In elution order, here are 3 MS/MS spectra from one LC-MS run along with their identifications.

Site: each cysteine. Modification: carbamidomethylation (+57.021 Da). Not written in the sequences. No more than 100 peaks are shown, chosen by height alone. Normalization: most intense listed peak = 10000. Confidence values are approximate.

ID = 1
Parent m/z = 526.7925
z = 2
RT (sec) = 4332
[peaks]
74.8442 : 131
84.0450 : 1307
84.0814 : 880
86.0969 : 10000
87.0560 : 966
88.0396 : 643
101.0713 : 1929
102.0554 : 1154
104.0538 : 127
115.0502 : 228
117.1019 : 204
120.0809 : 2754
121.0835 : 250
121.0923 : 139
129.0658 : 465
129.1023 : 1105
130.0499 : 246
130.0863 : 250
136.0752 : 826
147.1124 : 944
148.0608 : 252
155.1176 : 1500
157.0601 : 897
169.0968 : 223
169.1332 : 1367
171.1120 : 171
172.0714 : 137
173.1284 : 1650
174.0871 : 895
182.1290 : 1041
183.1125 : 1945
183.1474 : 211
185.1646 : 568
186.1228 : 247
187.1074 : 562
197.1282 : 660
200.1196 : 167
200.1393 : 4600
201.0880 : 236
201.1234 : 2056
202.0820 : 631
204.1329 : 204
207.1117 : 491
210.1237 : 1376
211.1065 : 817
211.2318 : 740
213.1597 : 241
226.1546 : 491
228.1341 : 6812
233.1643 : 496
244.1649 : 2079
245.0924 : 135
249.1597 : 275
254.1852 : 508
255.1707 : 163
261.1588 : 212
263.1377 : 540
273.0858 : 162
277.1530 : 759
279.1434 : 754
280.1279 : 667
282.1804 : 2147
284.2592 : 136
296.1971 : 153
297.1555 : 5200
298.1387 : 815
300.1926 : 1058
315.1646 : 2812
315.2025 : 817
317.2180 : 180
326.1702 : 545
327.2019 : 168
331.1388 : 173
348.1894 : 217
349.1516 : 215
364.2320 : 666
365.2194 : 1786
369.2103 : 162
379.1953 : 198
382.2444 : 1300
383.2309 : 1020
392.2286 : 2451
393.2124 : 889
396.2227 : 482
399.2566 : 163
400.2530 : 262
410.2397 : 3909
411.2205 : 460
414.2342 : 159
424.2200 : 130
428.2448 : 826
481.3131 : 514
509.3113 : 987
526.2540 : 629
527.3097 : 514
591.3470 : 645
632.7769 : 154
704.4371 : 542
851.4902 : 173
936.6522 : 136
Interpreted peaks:
mz,ion
147.11,y1
244.16,y2
315.20,y3
591.35,y5
704.44,y6
851.49,y7
202.08,b2
349.15,b3
129.10,y1-H2O
130.09,y1-NH3
226.15,y2-H2O
331.14,b3-H2O
87.06,a1
174.09,a2
282.18,int. IAP
348.19,int. SFI
424.22,int. FIY
84.08,imm(K-NH3)
86.10,imm(L/I)
120.08,imm(F)
136.08,imm(Y)
121.08,imm(F)+i
Top candidate: NSFIYIAPK (98%)
Modified residues: none | Explained intensity: 28% | Bonds covered: 6 of 8 | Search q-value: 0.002

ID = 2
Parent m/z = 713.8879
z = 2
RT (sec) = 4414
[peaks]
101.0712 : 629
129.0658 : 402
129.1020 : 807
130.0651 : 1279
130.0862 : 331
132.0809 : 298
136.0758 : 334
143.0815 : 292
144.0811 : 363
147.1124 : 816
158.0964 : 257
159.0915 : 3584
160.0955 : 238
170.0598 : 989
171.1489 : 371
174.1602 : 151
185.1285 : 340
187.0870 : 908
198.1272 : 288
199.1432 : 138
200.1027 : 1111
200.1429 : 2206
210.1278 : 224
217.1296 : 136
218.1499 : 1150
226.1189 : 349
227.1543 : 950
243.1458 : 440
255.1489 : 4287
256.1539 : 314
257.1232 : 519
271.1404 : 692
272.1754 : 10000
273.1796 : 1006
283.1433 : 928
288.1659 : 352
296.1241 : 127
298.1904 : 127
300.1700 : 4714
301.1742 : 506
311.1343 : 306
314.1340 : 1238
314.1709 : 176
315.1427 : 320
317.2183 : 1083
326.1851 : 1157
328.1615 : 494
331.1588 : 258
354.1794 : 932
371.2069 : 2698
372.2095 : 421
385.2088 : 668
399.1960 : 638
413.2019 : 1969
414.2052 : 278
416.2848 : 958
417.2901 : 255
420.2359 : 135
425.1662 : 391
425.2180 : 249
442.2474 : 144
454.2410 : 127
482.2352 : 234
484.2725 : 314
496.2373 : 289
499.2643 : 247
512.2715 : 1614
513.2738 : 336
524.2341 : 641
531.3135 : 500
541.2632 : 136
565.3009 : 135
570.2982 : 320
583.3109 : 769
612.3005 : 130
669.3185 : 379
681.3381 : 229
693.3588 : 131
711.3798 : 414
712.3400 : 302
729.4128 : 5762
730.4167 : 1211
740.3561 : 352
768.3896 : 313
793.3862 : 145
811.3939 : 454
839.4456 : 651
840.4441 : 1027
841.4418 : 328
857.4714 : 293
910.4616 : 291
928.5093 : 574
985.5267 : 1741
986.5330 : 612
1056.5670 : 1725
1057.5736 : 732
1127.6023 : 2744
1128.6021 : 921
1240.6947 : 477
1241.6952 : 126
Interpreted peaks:
mz,ion
147.11,y1
218.15,y2
317.22,y3
416.28,y4
531.31,y5
729.41,y7
857.47,y8
928.51,y9
985.53,y10
1056.57,y11
1127.60,y12
1240.69,y13
300.17,b2
371.21,b3
442.25,b4
499.26,b5
570.30,b6
129.10,y1-H2O
130.09,y1-NH3
840.44,y8-NH3
420.24,y8-H2O²⁺
681.34,b7-NH3
272.18,a2
129.07,int. AG
143.08,int. AA
171.15,int. VV-CO
185.13,int. LA
199.14,int. VV
200.10,int. AQ
226.12,int. QP
257.12,int. GAQ
271.14,int. AAGA
296.12,int. PTD-H2O
314.13,int. PTD
314.17,int. DVV
328.16,int. AGAQ
354.18,int. GAQP
385.21,int. DVVA
413.20,int. PTDV
512.27,int. PTDVV
583.31,int. PTDVVA
101.07,imm(Q)
159.09,imm(W)
160.10,imm(W)+i
273.18,a2+i
301.17,b2+i
372.21,b3+i
414.21,int. PTDV+i
417.29,y4+i
513.27,int. PTDVV+i
730.42,y7+i
841.44,y8-NH3+i
986.53,y10+i
1057.57,y11+i
1128.60,y12+i
1241.70,y13+i
Top candidate: WLAAGAQPTDVVAK (99%)
Modified residues: none | Explained intensity: 72% | Bonds covered: 12 of 13 | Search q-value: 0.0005

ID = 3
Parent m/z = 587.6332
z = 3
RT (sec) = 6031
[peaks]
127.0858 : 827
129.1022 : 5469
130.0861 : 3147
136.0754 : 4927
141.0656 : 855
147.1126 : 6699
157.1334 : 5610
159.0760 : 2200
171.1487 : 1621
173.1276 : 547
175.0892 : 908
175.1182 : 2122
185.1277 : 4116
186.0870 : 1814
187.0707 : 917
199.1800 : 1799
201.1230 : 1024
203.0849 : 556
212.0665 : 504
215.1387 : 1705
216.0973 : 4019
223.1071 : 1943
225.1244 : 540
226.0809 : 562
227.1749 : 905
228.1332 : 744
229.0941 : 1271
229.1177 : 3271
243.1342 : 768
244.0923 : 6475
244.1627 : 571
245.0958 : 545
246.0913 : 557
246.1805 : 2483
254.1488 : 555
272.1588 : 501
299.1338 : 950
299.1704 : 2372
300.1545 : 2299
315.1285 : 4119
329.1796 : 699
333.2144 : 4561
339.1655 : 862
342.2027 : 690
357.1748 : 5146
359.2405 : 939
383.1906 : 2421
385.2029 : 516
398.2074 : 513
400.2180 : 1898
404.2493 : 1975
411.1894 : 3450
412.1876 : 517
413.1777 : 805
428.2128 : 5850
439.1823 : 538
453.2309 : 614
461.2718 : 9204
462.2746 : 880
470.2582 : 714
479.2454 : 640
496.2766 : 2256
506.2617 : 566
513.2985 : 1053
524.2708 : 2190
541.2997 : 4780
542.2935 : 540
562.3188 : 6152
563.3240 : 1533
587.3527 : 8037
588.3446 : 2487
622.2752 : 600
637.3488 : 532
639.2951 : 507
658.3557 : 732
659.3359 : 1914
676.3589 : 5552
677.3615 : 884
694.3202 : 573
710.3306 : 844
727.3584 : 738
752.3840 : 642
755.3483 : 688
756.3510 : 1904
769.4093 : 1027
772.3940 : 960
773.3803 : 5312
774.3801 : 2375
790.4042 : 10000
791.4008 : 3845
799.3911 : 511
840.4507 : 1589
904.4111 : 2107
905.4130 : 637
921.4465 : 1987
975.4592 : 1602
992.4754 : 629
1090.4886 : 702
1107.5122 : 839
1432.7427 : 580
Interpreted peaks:
mz,ion
147.11,y1
246.18,y2
333.21,y3
404.25,y4
461.27,y5
562.32,y6
676.36,y7
790.40,y8
921.45,y9
992.48,y10
1107.51,y11
185.13,b2
299.17,b3
428.21,b4
541.30,b5
769.41,b7
840.45,b8
129.10,y1-H2O
130.09,y1-NH3
658.36,y7-H2O
659.34,y7-NH3
772.39,y8-H2O
773.38,y8-NH3
904.41,y9-NH3
975.46,y10-NH3
1090.49,y11-NH3
411.19,b4-NH3
524.27,b5-NH3
637.35,b6-NH3
752.38,b7-NH3
157.13,a2
400.22,a4
513.30,a5
141.07,int. TG-H2O
159.08,int. TG
175.09,int. AM-CO
186.09,int. AN
187.07,int. DA
199.18,int. LL-CO
201.12,int. LD-CO
203.08,int. AM
215.14,int. EL-CO
216.10,int. NT
225.12,int. EL-H2O
226.08,int. NE-H2O
227.17,int. LL
229.09,int. NN
229.12,int. LD
243.13,int. EL
244.09,int. NE
246.09,int. MN
300.15,int. LDA
315.13,int. ANE
339.17,int. NEL-H2O
342.20,int. LLD
357.17,int. NEL
470.26,int. NELL
245.10,int. NE+i
462.27,y5+i
563.32,y6+i
677.36,y7+i
774.38,y8-NH3+i
791.40,y8+i
905.41,y9-NH3+i
Top candidate: LANELLDAMNNTGASVK (99%)
Modified residues: none | Explained intensity: 78% | Bonds covered: 15 of 16 | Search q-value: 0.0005

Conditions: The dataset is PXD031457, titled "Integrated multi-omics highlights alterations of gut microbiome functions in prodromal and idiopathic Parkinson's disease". Multi-omics study (metagenomics, metatranscriptomics, metabolomics and metaproteomics) of fecal microbiomes from people with Parkinson's disease, people with idiopathic REM sleep behaviour disorder (a prodrome of Parkinson's disease) and healthy controls. These runs are label-free metaproteomics of stool samples, aimed at functional differences of the gut microbiome between the groups. Experimental condition: organism: human gut metagenome; material: feces; clinical group: idiopathic REM sleep behaviour disorder. Proteins were cut into peptides with trypsin. Mass spectrometer used: Q Exactive HF.